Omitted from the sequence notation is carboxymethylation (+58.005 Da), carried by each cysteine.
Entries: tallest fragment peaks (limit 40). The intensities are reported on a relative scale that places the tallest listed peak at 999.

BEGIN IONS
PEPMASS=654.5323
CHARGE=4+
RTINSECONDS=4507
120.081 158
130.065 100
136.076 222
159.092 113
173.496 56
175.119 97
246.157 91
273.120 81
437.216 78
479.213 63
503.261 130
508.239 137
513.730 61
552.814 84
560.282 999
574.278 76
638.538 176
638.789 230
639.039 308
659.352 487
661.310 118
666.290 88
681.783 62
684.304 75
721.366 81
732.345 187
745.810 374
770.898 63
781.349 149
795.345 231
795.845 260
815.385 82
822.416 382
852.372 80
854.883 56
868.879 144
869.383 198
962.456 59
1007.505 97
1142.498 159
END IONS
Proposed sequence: LRRECPSDECGAGVFM[+15.9949]ASHFDR
Chance of being right: 90%
Runners-up: none
Mods: oxidation on M16
Elemental formula: C107H163N33O38S3
Calculated mass: 2614.0999 Da
Mass error: +0.1 ppm
Cleavages seen: 10 of 21
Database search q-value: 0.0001
Taxon: Homo sapiens
Observed mass: 2614.100 Da
Residues the ladder does not order: L1-D8, E9-G11, A12-G13, F20-D21
Explained peaks:
120.081 → Imm-F
175.119 → y1
273.120 → y2-NH3
437.216 → y3
508.239 → b8++
513.730 → y8++
574.278 → y4
638.538 → parent-CH4SO++++
638.789 → parent-CH4SO++++ isotope
639.039 → parent-CH4SO++++ 2nd isotope
661.310 → y5
681.783 → b11++
732.345 → y6
745.810 → b13++
795.345 → b14++
795.845 → b14++ isotope
815.385 → y7-CH4SO
868.879 → b15++
869.383 → b15++ isotope
962.456 → y8-CH4SO

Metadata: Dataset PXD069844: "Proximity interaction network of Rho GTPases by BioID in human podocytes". Sample origin: Homo sapiens. Sample conditions: material: immortalized podocytes, streptavidin pulldown; treatment: BioID bait Cdc42; genotype: wild type. Proteins were digested with trypsin. Spectra were acquired on Orbitrap Fusion.